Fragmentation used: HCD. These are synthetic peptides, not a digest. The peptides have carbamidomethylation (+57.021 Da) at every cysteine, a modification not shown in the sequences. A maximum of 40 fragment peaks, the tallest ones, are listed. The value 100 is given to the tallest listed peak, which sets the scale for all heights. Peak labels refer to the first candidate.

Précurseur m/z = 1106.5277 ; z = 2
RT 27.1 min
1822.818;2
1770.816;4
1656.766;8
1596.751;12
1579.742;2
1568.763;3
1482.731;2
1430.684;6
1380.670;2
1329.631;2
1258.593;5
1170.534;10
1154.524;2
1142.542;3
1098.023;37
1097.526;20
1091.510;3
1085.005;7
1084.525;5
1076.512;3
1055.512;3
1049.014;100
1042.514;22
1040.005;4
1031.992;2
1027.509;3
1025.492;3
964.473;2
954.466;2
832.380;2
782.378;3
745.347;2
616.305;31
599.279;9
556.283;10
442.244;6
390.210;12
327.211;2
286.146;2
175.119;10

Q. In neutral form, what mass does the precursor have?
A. (m/z − 1.00728) × 2 = 2211.041 Da.

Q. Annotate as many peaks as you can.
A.
175.119 → y1
327.211 → int(GLR)
390.210 → y3
442.244 → b4
556.283 → b5
599.279 → y5-NH3
616.305 → y5
745.347 → y6
782.378 → b7
832.380 → y7
954.466 → b9
1025.492 → y9-NH3
1040.005 → y19-H2O++
1042.514 → y9
1049.014 → y19++
1097.526 → precursor-H2O++
1098.023 → precursor-NH3++
1142.542 → a11
1154.524 → y10-NH3
1170.534 → b11
1258.593 → y11
1329.631 → y12
1380.670 → b13
1430.684 → y13
1568.763 → a15
1596.751 → b15
1656.766 → y15
1770.816 → y16

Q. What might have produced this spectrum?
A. DGLRNPETASEPLSEPESQR
Confidence: 0.99